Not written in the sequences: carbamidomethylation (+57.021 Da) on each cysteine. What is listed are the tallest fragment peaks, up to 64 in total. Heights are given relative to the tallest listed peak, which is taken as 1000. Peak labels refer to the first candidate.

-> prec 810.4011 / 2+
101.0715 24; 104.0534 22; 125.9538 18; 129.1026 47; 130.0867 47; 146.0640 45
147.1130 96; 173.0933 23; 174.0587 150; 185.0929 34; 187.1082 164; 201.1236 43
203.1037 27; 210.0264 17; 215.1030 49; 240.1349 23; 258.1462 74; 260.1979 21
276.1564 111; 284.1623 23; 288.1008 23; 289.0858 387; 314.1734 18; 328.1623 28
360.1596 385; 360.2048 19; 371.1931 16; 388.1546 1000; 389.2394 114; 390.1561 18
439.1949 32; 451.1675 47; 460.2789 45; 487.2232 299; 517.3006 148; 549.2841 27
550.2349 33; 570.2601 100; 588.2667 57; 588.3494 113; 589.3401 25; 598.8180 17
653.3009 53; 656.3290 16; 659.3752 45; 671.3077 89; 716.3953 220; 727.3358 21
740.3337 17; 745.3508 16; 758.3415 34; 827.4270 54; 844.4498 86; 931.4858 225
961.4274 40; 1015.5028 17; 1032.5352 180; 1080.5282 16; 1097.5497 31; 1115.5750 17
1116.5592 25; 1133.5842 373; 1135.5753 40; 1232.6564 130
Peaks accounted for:
m/z 147.1130: y1
m/z 276.1564: y2
m/z 389.2394: y3
m/z 460.2789: y4
m/z 517.3006: y5
m/z 659.3752: y7
m/z 716.3953: y8
m/z 844.4498: y9
m/z 931.4858: y10
m/z 1032.5352: y11
m/z 1133.5842: y12
m/z 1232.6564: y13
m/z 174.0587: b1
m/z 289.0858: b2
m/z 388.1546: b3
m/z 487.2232: b4
m/z 588.2667: b5
m/z 961.4274: b9
m/z 129.1026: y1-18
m/z 130.0867: y1-17
m/z 258.1462: y2-18
m/z 827.4270: y9-17
m/z 1015.5028: y11-17
m/z 1115.5750: y12-18
m/z 1116.5592: y12-17
m/z 570.2601: b5-18
m/z 671.3077: b6-18
m/z 758.3415: b7-18
m/z 146.0640: a1
m/z 360.1596: a3
m/z 185.0929: int TT-18
m/z 187.1082: int DV-28
m/z 201.1236: int VT
m/z 203.1037: int TT
m/z 215.1030: int DV
m/z 314.1734: int DVV
m/z 328.1623: int QGAA
m/z 371.1931: int GAIE
m/z 101.0715: Q immonium
m/z 104.0534: M immonium
Best candidate: [Acetyl]-MDVVTTSQGAAGAIEK [99%]
Modified residues: acetylation on the N-terminus
Formula: C67H114N18O26S
Theoretical neutral mass: 1618.7872 Da
Backbone bonds with an ion: 14 of 15
Organism: Marchantia polymorpha
Precursor neutral mass: 1618.788 Da
Order taken from the database: none

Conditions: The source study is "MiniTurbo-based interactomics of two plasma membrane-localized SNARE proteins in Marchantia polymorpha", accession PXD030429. The biological source of the sample is Marchantia polymorpha. Digest: trypsin. Acquired on Q Exactive with HCD.